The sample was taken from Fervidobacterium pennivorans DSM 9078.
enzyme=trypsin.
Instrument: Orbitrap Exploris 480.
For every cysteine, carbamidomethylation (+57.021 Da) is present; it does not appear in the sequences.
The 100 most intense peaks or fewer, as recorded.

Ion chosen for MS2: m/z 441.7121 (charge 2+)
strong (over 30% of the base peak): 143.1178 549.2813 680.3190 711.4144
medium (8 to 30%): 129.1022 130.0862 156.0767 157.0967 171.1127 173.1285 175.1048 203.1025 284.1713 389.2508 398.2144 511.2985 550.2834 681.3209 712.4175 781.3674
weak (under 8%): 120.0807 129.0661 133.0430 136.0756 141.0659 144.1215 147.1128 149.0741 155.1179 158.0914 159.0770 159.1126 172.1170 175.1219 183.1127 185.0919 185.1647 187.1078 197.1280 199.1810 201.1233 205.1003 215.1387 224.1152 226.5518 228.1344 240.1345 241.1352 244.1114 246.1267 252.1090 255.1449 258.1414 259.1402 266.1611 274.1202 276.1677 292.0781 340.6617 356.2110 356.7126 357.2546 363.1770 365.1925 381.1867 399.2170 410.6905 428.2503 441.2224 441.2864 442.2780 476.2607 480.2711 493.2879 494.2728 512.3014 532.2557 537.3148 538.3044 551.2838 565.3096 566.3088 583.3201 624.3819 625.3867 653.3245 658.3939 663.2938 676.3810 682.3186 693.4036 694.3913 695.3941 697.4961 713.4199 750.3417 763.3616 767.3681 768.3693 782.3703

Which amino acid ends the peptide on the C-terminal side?
Residue: arginine (R).

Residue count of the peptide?
It has 7 residues.

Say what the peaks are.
{"175.12": "y(1)", "276.17": "y(2)", "389.25": "y(3)", "549.28": "y(4)", "680.32": "y(5)", "340.66": "y(5) 2+", "781.37": "y(6)", "203.10": "b(2)", "158.09": "y(1)-NH3", "259.14": "y(2)-NH3", "532.26": "y(4)-NH3", "663.29": "y(5)-NH3", "763.36": "y(6)-H2O", "185.09": "b(2)-H2O", "175.10": "a(2)", "133.04": "imm. C(cam)", "550.28": "y(4) 13C", "551.28": "y(4) 13C2", "681.32": "y(5) 13C", "682.32": "y(5) 13C2", "782.37": "y(6) 13C"}

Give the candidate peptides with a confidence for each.
  TTMCITR | high, 99%

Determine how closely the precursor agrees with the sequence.
By calculation the m/z is 441.7122, which means an error of -0.3 ppm.

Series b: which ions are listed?
b2.